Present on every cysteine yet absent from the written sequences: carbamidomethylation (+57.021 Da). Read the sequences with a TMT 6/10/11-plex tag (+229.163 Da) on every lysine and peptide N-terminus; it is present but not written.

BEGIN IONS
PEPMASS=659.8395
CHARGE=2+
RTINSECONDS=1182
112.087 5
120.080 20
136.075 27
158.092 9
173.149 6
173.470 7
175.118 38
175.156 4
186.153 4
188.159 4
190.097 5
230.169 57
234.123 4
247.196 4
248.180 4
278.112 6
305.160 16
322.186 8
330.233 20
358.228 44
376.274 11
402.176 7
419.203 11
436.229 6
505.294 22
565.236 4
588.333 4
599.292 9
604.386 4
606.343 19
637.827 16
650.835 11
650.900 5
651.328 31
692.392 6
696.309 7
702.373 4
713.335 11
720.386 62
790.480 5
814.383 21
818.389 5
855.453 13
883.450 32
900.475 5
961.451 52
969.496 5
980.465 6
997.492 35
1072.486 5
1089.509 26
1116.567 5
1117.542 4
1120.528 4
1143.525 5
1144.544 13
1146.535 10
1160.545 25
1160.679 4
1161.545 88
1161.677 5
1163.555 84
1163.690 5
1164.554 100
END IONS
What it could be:
* QFTNYNFR (confidence 99%)
Modifications: only the fixed ones | Formula: C58[13C]4H88N15[15N]O16 | Theoretical neutral mass: 1317.6669 Da | Share of listed intensity explained: 56% | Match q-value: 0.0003 | Neutral mass: 1317.664 Da
Fragment annotation: immonium R-NH3 = 112.087, immonium F = 120.080, immonium Y = 136.075, y1-NH3 = 158.092, y1 = 175.118, tag ion = 230.169, internal NY = 278.112, y2-NH3 = 305.160, y2 = 322.186, a1 = 330.233, b1 = 358.228, y3-NH3 = 419.203, y3 = 436.229, b2 = 505.294, b3-H2O = 588.333, y4 = 599.292, b3 = 606.343, p-H2O^2 = 650.835, p-NH3^2 = 651.328, a4 = 692.392, y5-NH3 = 696.309, b4-H2O = 702.373, y5 = 713.335, b4 = 720.386, y6 = 814.383, a5 = 855.453, b5 = 883.450, y7 = 961.451, a6 = 969.496, b6-NH3 = 980.465, b6 = 997.492

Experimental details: This sample is of Thermochaetoides thermophila origin. The protease here was trypsin. Instrument: Q Exactive Plus (fragmentation by HCD).